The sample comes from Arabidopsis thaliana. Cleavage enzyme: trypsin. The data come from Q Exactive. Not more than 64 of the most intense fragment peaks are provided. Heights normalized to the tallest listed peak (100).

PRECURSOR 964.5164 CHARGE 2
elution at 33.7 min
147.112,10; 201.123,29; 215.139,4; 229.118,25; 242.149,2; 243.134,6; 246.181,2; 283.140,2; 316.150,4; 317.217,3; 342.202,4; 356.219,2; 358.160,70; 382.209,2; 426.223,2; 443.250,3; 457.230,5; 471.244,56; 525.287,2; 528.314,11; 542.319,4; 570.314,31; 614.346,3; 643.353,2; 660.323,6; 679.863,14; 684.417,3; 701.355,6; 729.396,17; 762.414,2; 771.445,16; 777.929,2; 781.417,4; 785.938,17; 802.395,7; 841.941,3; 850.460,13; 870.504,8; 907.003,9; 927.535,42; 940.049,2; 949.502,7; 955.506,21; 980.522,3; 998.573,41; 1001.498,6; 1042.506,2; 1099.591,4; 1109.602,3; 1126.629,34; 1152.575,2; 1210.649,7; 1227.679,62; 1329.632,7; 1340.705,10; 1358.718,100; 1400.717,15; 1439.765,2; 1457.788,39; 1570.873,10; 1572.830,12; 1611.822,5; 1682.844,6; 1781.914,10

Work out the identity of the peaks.
y1+ 147.112, y2+ 246.181, y3+ 317.217, y5+ 528.314, y6+ 684.417, y7+ 771.445, y9+ 927.535, y10+ 998.573, y11+ 1126.629, y12+ 1227.679, y12++ 614.346, y13+ 1358.718, y13++ 679.863, y14+ 1457.788, y14++ 729.396, y15+ 1570.873, y15++ 785.938, y16++ 850.460, y17++ 907.003, b2+ 229.118, b3+ 358.160, b4+ 471.244, b5+ 570.314, b6+ 701.355, b7+ 802.395, b9+ 1001.498, b13+ 1400.717, b15+ 1611.822, b16+ 1682.844, b17+ 1781.914, y11-NH3+ 1109.602, y12-NH3+ 1210.649, y13-H2O+ 1340.705, y14-H2O+ 1439.765, a2+ 201.123, a4+ 443.250, a5+ 542.319, prec-H2O++ 955.506, internal IE-CO 215.139, internal IE 243.134, internal PNA 283.140, internal ELV 342.202, internal IEL 356.219, internal PNAV 382.209

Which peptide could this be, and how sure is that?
{"DIELVMTQAGVSRPNAVK": 0.99}

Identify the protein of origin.
Nascent polypeptide-associated complex subunit alpha-like protein 1 (At3g12390, Q9LHG9), residues 168 to 185; it is shared, with other genes numbering 1.

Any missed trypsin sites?
No.

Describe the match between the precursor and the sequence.
m/z (calc) = 964.5171; error = -0.8 ppm.

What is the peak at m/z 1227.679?
The ion at m/z 1227.679 is y12+, corresponding to the last 12 residues (TQAGVSRPNAVK), charge 1+.